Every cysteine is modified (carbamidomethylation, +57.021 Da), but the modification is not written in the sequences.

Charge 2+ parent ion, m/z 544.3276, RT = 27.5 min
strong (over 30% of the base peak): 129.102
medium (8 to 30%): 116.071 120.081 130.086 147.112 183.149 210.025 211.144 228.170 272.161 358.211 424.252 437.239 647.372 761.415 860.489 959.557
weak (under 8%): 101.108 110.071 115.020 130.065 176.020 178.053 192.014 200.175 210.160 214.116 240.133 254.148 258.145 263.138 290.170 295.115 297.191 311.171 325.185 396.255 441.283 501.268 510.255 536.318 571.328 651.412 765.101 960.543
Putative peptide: KVVNPLFE(me)K (highly likely)
Modified residues: methylation on E8; Formula: C52H86N12O13; Precursor error: -2.8 ppm; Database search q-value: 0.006; Source protein: Large ribosomal subunit protein eL8 (RPL7A, P62424); Taxon: Homo sapiens; Precursor neutral mass: 1086.641 Da
Labelled peaks: 147.112: y1 | 290.170: y2 | 437.239: y3 | 647.372: y5 | 761.415: y6 | 860.489: y7 | 959.557: y8 | 228.170: b2 | 441.283: b4 | 651.412: b6 | 129.102: y1-H2O | 130.086: y1-NH3 | 272.161: y2-H2O | 210.160: b2-H2O | 211.144: b2-NH3 | 424.252: b4-NH3 | 101.108: a1 | 200.175: a2 | 214.116: internal VN | 311.171: internal VNP | 325.185: internal NPL | 358.211: internal PLF | 501.268: internal PLFE(me) | 120.081: imm(F)

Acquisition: Source organism: Homo sapiens. Conditions of this sample: strain: 5-8F nasopharyngeal carcinoma cell line; material: cell lysate; health: nasopharyngeal carcinoma; extract: anti-EphA2 co-immunoprecipitate, SDS-PAGE in-gel tryptic digest. Digest: trypsin. Spectra from Q Exactive, fragmentation method HCD.